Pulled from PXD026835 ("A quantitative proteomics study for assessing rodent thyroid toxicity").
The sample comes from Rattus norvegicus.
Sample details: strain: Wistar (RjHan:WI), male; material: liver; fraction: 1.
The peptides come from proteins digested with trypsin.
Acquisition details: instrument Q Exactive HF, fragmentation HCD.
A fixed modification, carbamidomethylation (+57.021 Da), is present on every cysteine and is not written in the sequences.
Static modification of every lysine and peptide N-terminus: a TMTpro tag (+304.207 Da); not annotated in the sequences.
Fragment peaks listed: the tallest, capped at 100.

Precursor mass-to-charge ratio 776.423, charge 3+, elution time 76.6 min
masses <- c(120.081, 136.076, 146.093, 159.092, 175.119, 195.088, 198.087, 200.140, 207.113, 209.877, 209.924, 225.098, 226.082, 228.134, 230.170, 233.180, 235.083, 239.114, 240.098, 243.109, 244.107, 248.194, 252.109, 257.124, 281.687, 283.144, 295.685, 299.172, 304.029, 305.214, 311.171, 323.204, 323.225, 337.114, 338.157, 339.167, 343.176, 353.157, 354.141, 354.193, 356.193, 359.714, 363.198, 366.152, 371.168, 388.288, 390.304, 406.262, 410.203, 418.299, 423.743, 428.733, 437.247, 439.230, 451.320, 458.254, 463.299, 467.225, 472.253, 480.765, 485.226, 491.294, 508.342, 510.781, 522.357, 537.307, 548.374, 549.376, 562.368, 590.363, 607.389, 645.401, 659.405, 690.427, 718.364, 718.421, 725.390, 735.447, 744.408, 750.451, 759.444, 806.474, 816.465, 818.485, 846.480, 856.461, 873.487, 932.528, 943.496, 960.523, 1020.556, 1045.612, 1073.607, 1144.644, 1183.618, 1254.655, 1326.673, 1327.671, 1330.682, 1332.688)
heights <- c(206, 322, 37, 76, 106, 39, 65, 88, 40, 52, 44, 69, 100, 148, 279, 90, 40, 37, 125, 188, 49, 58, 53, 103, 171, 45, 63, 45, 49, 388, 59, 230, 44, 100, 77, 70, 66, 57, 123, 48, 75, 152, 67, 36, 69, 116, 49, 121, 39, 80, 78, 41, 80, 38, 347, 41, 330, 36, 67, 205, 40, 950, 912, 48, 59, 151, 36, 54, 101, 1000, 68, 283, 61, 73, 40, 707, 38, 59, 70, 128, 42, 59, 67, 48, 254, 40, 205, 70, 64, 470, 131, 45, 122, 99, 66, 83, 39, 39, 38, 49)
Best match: WVQQNIAYFGGNHGK, probability 0.99
Matched intensity: 67%
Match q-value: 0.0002
Precursor neutral mass: 2326.247 Da
Annotation:
y1: 451.320
y2: 508.342
y3: 645.401
y3^2+: 323.204
y4: 759.444
y5: 816.465
y6: 873.487
y6^2+: 437.247
y7: 1020.556
y7^2+: 510.781
y8: 1183.618
y9: 1254.655
b1: 491.294
b2: 590.363
b3: 718.421
b4: 846.480
b5: 960.523
b6: 1073.607
b7: 1144.644
y6-NH3: 856.461
y6-NH3^2+: 428.733
b5-NH3: 943.496
a1: 463.299
a2: 562.368
a3: 690.427
a4: 818.485
a5: 932.528
a6: 1045.612
int(HG): 195.088
int(VQ-CO): 200.140
int(VQ): 228.134
int(QN): 243.109
int(NH): 252.109
int(QQ): 257.124
int(NIA): 299.172
int(VQQ): 356.193
int(GGNH): 366.152
int(QQN): 371.168
F immonium: 120.081
Y immonium: 136.076
W immonium: 159.092
whole tag: 305.214